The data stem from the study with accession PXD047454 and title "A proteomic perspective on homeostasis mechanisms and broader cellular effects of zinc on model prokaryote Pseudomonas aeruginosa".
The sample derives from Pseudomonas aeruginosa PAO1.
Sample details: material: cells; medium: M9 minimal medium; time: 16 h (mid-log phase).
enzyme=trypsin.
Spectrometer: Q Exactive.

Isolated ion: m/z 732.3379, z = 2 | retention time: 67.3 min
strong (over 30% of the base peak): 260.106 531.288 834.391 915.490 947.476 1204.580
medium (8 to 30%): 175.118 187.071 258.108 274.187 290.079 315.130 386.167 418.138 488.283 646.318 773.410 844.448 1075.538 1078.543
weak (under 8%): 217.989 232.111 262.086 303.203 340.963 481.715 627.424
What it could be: {"VC(+57.02)EQLTSDAGEVR": 0.90}
Mass error: -7.5 ppm; Matched intensity: 65%; Order not shown by the fragments: V1-C2, T6-S7, A9-E11
Labelled peaks: {"y1": 175.12, "a2": 232.11, "int. EQ": 258.11, "b2": 260.11, "int. C(+57.02)E-CO": 262.09, "y2": 274.19, "int. C(+57.02)E": 290.08, "int. C(+57.02)EQ": 418.14, "y5": 531.29, "y6": 646.32, "y8": 834.39, "y9": 947.48, "y10": 1075.54, "y11": 1204.58}
Probably co-isolated: ADQAYAAGIDGQGVK (2+, m/z 732.36): b2 187.07, y3 303.20, b3 315.13, b4 386.17, y5 488.28, y8 773.41, y9 844.45, y10 915.49